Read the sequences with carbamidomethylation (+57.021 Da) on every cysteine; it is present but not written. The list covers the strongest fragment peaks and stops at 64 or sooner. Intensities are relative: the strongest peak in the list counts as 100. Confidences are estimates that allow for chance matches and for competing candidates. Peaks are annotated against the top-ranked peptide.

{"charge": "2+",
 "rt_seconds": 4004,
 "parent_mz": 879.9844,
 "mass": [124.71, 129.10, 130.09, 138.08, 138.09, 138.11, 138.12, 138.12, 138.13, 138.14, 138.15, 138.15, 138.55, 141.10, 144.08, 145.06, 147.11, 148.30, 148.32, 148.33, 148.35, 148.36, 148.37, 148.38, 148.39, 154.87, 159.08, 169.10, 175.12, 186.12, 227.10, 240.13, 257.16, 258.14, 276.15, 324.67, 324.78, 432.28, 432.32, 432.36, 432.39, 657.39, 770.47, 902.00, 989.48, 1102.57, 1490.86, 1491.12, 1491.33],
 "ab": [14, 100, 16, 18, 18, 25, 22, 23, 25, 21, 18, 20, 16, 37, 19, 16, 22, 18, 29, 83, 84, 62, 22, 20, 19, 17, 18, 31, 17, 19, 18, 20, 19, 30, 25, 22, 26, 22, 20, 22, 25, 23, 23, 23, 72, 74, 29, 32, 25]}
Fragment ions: -
Possible identities: unassigned

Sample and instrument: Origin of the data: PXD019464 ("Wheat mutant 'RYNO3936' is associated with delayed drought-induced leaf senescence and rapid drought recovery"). The biological source of the sample is Triticum aestivum. Sample conditions: material: leaf. Proteolysis: trypsin. Data were collected on Orbitrap Fusion.